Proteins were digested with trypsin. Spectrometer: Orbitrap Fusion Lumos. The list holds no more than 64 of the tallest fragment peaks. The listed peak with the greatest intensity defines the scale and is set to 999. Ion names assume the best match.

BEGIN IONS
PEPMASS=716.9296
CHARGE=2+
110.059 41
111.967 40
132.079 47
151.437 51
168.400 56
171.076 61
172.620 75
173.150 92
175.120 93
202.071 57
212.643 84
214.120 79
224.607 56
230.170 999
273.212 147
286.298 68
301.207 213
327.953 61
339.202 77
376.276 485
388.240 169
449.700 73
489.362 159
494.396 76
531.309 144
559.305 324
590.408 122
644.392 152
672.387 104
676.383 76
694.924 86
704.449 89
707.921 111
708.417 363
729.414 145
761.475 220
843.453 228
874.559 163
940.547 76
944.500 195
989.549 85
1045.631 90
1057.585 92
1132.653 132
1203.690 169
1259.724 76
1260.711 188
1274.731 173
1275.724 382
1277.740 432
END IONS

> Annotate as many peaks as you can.
y1 +K(+229.16) 376.276, y2 +L 489.362, y3 +T 590.408, y4 +N 704.449, y5 +G 761.475, y6 +L 874.559, y8 +GN 1045.631, y9 +S 1132.653, b1 +(+229.16)-A 301.207, b2 +S 388.240, b4 +GN 559.305, b5 +L 672.387, b6 +G 729.414, b7 +N 843.453, b8 +T 944.500, b9 +L 1057.585, a1 273.212, a4 531.309, a5 644.392, prec-18(2+) 707.921, prec-17(2+) 708.417, cleaved tag 230.170

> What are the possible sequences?
(+229.16)-ASGNLGNTLK(+229.16) (confidence 99%)

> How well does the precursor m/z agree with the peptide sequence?
Theoretical m/z = 716.9298, thus error = -0.3 ppm.

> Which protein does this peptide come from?
G-protein-signaling modulator 1 (GPSM1, A0A8I3MS01), residues 266 to 275 (shared; other genes: 7).

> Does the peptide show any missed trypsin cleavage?
No.